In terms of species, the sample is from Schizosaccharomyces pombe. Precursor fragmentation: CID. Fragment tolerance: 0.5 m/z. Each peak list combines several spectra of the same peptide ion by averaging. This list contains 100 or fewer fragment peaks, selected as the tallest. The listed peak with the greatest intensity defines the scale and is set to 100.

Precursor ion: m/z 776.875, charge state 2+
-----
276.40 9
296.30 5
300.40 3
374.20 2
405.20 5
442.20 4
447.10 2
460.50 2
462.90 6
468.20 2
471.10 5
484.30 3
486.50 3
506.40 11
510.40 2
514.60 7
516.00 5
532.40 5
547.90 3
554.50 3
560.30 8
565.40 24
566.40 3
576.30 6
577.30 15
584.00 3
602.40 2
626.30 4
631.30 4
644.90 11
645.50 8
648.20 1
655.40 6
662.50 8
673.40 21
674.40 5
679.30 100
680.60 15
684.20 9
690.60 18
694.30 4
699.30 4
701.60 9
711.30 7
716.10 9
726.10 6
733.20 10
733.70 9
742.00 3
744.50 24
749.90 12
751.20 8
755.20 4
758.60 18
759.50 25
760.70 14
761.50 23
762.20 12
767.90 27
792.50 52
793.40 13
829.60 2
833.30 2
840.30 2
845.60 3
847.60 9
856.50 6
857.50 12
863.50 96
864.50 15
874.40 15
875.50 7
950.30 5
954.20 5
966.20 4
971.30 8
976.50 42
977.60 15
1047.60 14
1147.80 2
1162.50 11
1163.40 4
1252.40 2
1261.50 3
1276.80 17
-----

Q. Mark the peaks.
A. 276.40 (y2 +TR) | 405.20 (y3 +E) | 565.40 (y4 +C(cam)) | 679.30 (y5 +N) | 792.50 (y6 +L) | 863.50 (y7 +A) | 976.50 (y8 +L) | 1047.60 (y9 +A) | 1162.50 (y10 +D) | 1276.80 (y11 +N) | 506.40 (b4) | 577.30 (b5 +A) | 690.60 (b6 +L) | 761.50 (b7 +A) | 874.40 (b8 +L) | 845.60 (y7-H2O) | 374.20 (b3-NH3) | 560.30 (b5-NH3) | 673.40 (b6-NH3) | 744.50 (b7-NH3) | 856.50 (b8-H2O) | 857.50 (b8-NH3) | 767.90 (precursor-H2O 2+) | 566.40 (y4 isotope) | 674.40 (b6-NH3 isotope) | 793.40 (y6 isotope) | 864.50 (y7 isotope) | 875.50 (b8 isotope) | 977.60 (y8 isotope) | 1163.40 (y10 isotope)

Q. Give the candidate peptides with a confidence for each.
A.
  YLNDALALNC(cam)ETR (prob. 0.99)

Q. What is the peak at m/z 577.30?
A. m/z 577.30: b5, the first 5 residues (YLNDA), charge 1+.